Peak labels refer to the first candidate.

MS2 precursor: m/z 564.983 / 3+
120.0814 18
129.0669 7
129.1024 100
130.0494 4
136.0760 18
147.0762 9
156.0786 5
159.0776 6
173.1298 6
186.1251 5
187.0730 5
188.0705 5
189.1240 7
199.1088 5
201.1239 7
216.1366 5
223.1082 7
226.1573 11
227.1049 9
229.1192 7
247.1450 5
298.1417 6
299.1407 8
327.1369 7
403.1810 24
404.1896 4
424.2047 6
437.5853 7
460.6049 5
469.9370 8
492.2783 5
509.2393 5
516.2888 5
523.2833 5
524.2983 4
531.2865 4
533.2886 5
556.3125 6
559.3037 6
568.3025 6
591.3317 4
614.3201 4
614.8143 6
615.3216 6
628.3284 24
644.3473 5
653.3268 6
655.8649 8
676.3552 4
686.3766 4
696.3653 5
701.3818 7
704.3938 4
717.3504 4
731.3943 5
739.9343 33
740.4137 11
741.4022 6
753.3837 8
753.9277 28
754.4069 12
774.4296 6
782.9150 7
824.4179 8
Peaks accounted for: 403.1810 -> y4, 531.2865 -> y5 +K, 628.3284 -> y6 +P, 741.4022 -> y7 +I, 701.3818 -> y13++, 782.9150 -> y14++ +Y, 568.3025 -> b4, 696.3653 -> b5 +Q, 753.3837 -> b6 +G, 824.4179 -> b7 +A, 159.0776 -> y2-H2O, 524.2983 -> b9-H2O++, 559.3037 -> precursor-NH3+++, 523.2833 -> int PKPEA, 136.0760 -> Imm-Y
Assignment: KYYLQGAKIPKPEAS
Match confidence: 0.99
Formula: C79H125N19O22; Explained intensity: 23%; Protein's organism: Homo sapiens; Residues the ladder does not order: Y3-L4, P12-S15

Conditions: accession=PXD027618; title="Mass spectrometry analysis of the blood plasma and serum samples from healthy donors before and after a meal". Species sampled: Homo sapiens. Sample conditions: material: blood serum; clinical group: healthy; extract: endogenous peptides (below 10 kDa ultrafiltrate, C18 desalted). The peptides went into the measurement without being digested by a protease. These spectra were measured on Q Exactive HF.